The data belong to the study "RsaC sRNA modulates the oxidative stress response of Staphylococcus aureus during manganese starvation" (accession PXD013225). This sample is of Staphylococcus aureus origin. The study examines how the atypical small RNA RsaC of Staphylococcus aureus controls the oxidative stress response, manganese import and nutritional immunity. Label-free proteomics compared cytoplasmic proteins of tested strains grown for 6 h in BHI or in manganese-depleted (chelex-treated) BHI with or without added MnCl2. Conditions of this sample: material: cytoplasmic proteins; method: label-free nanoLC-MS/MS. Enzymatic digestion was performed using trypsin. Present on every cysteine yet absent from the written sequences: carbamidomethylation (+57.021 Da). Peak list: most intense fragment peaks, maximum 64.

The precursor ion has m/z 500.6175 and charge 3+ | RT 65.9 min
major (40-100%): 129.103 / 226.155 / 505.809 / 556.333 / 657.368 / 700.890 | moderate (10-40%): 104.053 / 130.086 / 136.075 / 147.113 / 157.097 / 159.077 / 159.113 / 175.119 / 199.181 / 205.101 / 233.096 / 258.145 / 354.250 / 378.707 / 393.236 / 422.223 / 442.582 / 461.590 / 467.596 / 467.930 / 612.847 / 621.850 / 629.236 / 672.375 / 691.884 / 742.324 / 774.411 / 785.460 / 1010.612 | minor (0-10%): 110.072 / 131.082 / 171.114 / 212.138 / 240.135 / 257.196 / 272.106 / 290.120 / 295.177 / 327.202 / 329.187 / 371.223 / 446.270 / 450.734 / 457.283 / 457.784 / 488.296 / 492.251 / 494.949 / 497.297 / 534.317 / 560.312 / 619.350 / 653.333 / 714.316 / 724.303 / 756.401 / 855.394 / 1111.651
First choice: VGTMTPKKPNSALR
Est. probability: 99%
Also possible: none found
Mods: none
Calculated monoisotopic mass: 1498.8290 Da
Matched intensity: 71%
Backbone bonds with an ion: 11 of 13
Taxon: Staphylococcus aureus
Measured neutral mass: 1498.831 Da
Residues whose order the peaks leave open: S11-L13
Fragment matches: imm. M (104.053), a2 (129.103), int GT-28 (131.082), b2 (157.097), int GT (159.077), y1 (175.119), int TM-28 (205.101), int PK (226.155), int TM (233.096), b3-18 (240.135), int KK (257.196), b3 (258.145), int TPK (327.202), y6^2 (329.187), int PKK (354.250), y7^2 (393.236), y4 (446.270), y8^2 (457.283), y8^2+i (457.784), y13^3 (467.596), y13^3+i (467.930), y9-17^2 (497.297), y9^2 (505.809), y10^2 (556.333), y5 (560.312), y11-18^2 (612.847), y11^2 (621.850), y6 (657.368), y12^2 (672.375), y13-18^2 (691.884), y13^2 (700.890), y7 (785.460), y9 (1010.612), y10 (1111.651)